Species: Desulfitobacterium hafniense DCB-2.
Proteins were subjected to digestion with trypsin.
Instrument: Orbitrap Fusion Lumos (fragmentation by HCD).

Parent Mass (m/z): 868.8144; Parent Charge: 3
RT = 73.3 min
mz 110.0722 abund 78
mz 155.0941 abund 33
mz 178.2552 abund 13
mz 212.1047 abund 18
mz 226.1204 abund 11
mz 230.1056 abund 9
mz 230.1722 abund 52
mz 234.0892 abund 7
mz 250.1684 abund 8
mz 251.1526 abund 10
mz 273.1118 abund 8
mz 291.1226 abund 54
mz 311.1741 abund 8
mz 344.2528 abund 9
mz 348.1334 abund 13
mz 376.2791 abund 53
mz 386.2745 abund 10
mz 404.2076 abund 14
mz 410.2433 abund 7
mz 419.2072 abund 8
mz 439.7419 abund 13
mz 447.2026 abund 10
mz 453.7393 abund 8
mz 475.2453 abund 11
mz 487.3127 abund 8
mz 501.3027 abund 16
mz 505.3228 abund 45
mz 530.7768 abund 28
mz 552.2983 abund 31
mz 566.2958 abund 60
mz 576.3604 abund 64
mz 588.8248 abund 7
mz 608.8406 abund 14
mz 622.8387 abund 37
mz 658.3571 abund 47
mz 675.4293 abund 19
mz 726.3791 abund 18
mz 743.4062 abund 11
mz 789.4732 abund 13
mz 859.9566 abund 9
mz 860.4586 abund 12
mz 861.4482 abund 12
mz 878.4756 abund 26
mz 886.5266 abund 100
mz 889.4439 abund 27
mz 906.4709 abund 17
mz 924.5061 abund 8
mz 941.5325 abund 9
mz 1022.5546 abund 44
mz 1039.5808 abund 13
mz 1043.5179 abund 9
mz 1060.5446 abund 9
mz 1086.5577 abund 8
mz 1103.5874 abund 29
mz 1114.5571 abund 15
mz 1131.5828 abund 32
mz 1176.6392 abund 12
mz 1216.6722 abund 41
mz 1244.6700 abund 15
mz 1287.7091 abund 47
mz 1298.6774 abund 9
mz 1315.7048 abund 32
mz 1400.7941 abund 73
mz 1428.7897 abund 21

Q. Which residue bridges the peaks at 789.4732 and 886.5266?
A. The separation is 97.0534, consistent with proline (P) at residue mass 97.0528.

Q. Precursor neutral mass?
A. Subtract 1.00728 from the m/z and multiply the result by 3: 2603.421 Da.

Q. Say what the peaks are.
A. 376.2791 -> y1, 505.3228 -> y2, 576.3604 -> y3, 675.4293 -> y4, 789.4732 -> y5, 886.5266 -> y6, 1039.5808 -> y7, 1176.6392 -> y8, 588.8248 -> y8²⁺, 386.2745 -> b1, 501.3027 -> b2, 251.1526 -> b2²⁺, 743.4062 -> b4, 906.4709 -> b5, 453.7393 -> b5²⁺, 1060.5446 -> b7, 530.7768 -> b7²⁺, 1131.5828 -> b8, 566.2958 -> b8²⁺, 1244.6700 -> b9, 622.8387 -> b9²⁺, 1315.7048 -> b10, 658.3571 -> b10²⁺, 1428.7897 -> b11, 859.9566 -> b13²⁺, 487.3127 -> y2-H2O, 1022.5546 -> y7-NH3, 726.3791 -> b4-NH3, 889.4439 -> b5-NH3, 1043.5179 -> b7-NH3, 1114.5571 -> b8-NH3, 1298.6774 -> b10-NH3, 878.4756 -> a5, 1103.5874 -> a8, 1216.6722 -> a9, 1287.7091 -> a10, 1400.7941 -> a11, 212.1047 -> int. PN, 226.1204 -> int. PGA, 291.1226 -> int. HH(ox), 311.1741 -> int. PNV, 404.2076 -> int. IHH(ox), 410.2433 -> int. PGAIA, 475.2453 -> int. AIHH(ox), 110.0722 -> H immonium, 230.1722 -> whole tag, 860.4586 -> b13²⁺ 13C

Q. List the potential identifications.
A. (tmt)-RDQNYPGAIAIHH(ox)PNVAEK(tmt) 90%

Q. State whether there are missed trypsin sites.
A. 1, namely after R1.

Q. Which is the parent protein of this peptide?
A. Protease 1 (P15636, Achromobacter lyticus), residues 342 to 360.